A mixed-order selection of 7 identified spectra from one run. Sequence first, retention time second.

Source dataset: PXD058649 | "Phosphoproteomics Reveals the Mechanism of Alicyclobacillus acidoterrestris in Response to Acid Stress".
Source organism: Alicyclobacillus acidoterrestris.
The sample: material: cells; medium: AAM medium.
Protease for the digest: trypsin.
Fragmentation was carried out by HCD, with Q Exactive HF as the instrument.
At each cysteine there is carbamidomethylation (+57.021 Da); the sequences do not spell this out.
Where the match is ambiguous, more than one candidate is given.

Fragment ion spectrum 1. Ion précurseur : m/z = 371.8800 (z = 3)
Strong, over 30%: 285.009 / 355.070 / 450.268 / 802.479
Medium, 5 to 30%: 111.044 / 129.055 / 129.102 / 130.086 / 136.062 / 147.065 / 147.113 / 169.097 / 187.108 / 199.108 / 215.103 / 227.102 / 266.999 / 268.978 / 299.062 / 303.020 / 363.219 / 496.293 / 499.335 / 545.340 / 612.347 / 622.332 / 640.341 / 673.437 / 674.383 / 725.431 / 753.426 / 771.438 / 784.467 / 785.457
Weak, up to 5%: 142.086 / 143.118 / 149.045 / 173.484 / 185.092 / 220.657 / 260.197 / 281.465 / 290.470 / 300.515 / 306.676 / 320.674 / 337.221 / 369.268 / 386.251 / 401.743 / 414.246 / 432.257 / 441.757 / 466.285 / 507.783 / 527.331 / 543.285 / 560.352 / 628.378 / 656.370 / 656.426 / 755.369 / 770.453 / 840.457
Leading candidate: VDPELRGSLK
P(correct): 99%
Alternatives: nothing close
Matched peaks:
129.102,y1-H2O
130.086,y1-NH3
147.113,y1
187.108,a2
215.103,b2
260.197,y2
300.515,y8+++
337.221,y6++
401.743,y7++
414.246,int(LRGS)
441.757,y8-NH3++
450.268,y8++
507.783,y9++
560.352,y5
640.341,int(PELRGS)
673.437,y6
784.467,y7-H2O
785.457,y7-NH3
802.479,y7
tR = 23.1 min

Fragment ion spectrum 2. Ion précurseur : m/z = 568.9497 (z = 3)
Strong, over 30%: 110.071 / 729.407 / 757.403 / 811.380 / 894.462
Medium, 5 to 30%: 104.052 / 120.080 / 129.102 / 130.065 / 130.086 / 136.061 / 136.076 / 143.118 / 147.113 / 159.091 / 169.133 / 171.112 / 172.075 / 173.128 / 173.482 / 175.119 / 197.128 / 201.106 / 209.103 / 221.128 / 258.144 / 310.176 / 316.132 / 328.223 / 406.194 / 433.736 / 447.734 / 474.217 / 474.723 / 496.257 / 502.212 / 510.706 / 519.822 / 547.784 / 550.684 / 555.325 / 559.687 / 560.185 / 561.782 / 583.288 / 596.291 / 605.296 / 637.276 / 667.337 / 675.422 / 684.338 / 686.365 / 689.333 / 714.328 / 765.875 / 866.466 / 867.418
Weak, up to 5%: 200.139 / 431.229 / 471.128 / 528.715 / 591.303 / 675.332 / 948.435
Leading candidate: RVAVEMAHPMSWYK
P(correct): 99%
Alternatives: nothing close
Matched peaks:
104.052,M immonium
110.071,H immonium
120.080,b2-NH3++
129.102,y1-H2O
130.086,y1-NH3
136.076,Y immonium
143.118,int(VA-CO)
147.113,y1
159.091,W immonium
171.112,int(VA)
209.103,int(AH)
310.176,y2
316.132,int(PMS)
406.194,y6++
447.734,b8++
474.723,y7++
496.257,y3
502.212,int(PMSW)
555.325,b5
561.782,b10++
583.288,y4
596.291,b11-H2O++
605.296,b11++
686.365,b6
689.333,b12-H2O++
714.328,y5
729.407,a7
757.403,b7
811.380,y6
866.466,a8
894.462,b8
948.435,y7
tR = 35.2 min

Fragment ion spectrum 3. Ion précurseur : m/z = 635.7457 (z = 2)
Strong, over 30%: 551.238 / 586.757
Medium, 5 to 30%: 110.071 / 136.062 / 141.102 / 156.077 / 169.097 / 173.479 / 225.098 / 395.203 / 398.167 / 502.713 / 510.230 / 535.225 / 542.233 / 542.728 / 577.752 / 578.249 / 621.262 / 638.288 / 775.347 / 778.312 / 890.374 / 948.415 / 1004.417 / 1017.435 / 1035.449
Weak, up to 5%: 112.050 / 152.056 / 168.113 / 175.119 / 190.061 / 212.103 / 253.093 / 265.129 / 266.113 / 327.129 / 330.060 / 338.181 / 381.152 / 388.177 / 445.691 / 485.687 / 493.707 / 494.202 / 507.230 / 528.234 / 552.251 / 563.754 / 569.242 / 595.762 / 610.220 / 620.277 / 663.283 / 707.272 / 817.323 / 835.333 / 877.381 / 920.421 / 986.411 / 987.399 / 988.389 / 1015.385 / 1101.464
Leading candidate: APNDHQDGLS[Phospho]H
P(correct): 99%
Alternatives: nothing close
Matched peaks:
110.071,H immonium
141.102,a2
156.077,y1
169.097,b2
212.103,int(PN)
225.098,y2-H3PO4
253.093,int(DH)
265.129,b3-H2O
266.113,b3-NH3
327.129,int(PND)
338.181,y3-H3PO4
381.152,int(DHQ)
388.177,y7-H3PO4++
395.203,y4-H3PO4
398.167,b4
445.691,y8-H3PO4++
502.713,y9-H3PO4++
507.230,a5
510.230,y5-H3PO4
535.225,b5
551.238,y10-H3PO4++
586.757,precursor-H3PO4++
638.288,y6-H3PO4
663.283,b6
707.272,int(PNDHQD)
775.347,y7-H3PO4
778.312,b7
817.323,b8-H2O
835.333,b8
890.374,y8-H3PO4
920.421,a9
948.415,b9
1004.417,y9-H3PO4
1017.435,b10-H3PO4
1101.464,y10-H3PO4
tR = 12.4 min

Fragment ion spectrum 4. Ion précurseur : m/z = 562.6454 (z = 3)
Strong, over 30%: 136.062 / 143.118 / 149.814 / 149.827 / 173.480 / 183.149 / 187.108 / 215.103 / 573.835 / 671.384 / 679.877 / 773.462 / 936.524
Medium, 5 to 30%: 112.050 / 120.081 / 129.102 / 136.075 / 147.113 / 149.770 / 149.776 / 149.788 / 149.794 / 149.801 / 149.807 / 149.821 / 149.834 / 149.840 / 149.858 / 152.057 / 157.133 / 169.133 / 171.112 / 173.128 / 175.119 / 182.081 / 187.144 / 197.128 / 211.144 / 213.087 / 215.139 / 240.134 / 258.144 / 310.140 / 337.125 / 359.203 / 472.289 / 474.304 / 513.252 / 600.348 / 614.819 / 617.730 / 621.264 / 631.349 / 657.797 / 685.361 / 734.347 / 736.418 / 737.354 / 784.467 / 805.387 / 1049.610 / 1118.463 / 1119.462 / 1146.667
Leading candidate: DVLPDPIYGNKLVSR
P(correct): 99%
Alternatives: nothing close
Matched peaks:
136.075,Y immonium
175.119,y1
187.108,a2
215.103,b2
310.140,int(PDP)
474.304,y4
573.835,y10++
631.349,y11++
679.877,y12++
736.418,y13++
773.462,y7
936.524,y8
1049.610,y9
1146.667,y10
tR = 42.7 min

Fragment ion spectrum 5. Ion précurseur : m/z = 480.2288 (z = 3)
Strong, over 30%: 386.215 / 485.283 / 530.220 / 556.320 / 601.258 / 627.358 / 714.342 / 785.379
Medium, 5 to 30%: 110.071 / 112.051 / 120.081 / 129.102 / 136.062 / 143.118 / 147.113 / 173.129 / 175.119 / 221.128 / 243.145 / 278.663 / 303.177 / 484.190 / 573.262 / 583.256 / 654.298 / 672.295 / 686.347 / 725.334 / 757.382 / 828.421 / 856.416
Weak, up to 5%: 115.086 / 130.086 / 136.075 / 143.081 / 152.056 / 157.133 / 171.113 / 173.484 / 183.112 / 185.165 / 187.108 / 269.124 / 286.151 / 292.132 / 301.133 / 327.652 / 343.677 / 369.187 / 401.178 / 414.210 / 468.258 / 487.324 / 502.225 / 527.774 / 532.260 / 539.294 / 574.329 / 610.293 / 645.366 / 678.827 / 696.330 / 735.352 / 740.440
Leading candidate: ERDEALAAVT[Phospho]QR
P(correct): 98%
Alternatives: nothing close
Matched peaks:
115.086,int(AA-CO)
143.081,int(AA)
143.118,int(AV-CO)
171.113,int(AV)
175.119,y1
243.145,y4-H3PO4++
269.124,b2-NH3
278.663,y5-H3PO4++
286.151,b2
292.132,y4++
301.133,b5++
303.177,y2
327.652,y5++
386.215,y3-H3PO4
401.178,b3
484.190,y3
485.283,y4-H3PO4
502.225,a4
530.220,b4
556.320,y5-H3PO4
573.262,a5
583.256,y4
601.258,b5
627.358,y6-H3PO4
654.298,y5
686.347,a6
696.330,b6-H2O
714.342,b6
725.334,y6
740.440,y7-H3PO4
757.382,a7
785.379,b7
828.421,a8
856.416,b8
tR = 25.4 min

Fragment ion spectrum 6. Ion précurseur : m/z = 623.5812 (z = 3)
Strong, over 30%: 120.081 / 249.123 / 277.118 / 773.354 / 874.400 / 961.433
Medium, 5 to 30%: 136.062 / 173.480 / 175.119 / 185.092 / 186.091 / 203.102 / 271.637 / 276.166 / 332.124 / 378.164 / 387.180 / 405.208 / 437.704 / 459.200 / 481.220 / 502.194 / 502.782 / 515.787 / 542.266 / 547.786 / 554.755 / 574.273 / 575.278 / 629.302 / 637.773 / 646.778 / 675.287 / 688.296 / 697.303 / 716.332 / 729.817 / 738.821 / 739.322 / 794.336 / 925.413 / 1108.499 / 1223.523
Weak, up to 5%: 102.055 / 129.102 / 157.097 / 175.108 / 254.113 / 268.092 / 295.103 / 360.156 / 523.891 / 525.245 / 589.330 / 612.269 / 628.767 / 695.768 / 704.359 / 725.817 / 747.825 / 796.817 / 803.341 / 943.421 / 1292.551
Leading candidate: FETTS[Phospho]DFSTGSSHETR
P(correct): 99%
Alternatives: nothing close
Matched peaks:
102.055,E immonium
120.081,F immonium
175.108,int(TT-CO)
175.119,y1
185.092,int(TT-H2O)
203.102,int(TT)
249.123,a2
271.637,y4++
276.166,y2
277.118,b2
360.156,b3-H2O
378.164,b3
387.180,y7++
405.208,y3
437.704,y8++
481.220,y9++
525.245,y4-NH3
542.266,y4
554.755,y10++
612.269,y11++
629.302,y5
646.778,y12-H3PO4++
695.768,y12++
697.303,y13-H3PO4++
716.332,y6
747.825,y14-H3PO4++
773.354,y7
796.817,y14++
874.400,y8
943.421,y9-H2O
961.433,y9
1108.499,y10
1223.523,y11
1292.551,y12-H3PO4
tR = 28.2 min

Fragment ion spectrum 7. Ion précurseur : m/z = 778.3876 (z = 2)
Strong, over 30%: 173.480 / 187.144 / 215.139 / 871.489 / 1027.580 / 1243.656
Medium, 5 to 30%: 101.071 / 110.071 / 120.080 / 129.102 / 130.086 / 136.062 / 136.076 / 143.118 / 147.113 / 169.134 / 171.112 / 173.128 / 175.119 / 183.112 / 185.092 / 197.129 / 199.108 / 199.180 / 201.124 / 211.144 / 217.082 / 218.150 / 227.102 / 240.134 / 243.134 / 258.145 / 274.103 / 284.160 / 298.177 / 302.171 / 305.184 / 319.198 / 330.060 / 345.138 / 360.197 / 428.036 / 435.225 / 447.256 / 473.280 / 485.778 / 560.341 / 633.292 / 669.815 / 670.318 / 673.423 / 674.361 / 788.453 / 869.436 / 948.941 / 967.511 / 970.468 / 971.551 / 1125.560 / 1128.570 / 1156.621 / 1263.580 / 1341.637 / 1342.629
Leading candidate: TLSEGVT[Phospho]DILQTAK
P(correct): 99%
Alternatives: nothing close
Matched peaks:
101.071,Q immonium
129.102,y1-H2O
130.086,y1-NH3
147.113,y1
187.144,a2
197.129,b2-H2O
201.124,y2-NH3
215.139,b2
217.082,int(SE)
218.150,y2
274.103,int(SEG)
284.160,b3-H2O
302.171,b3
319.198,y3
447.256,y4
485.778,y9-H3PO4++
560.341,y5
673.423,y6
788.453,y7
871.489,y8-H3PO4
1027.580,y10-H3PO4
1125.560,y10
1156.621,y11-H3PO4
1243.656,y12-H3PO4
1341.637,y12
1342.629,y12 iso1
tR = 47.9 min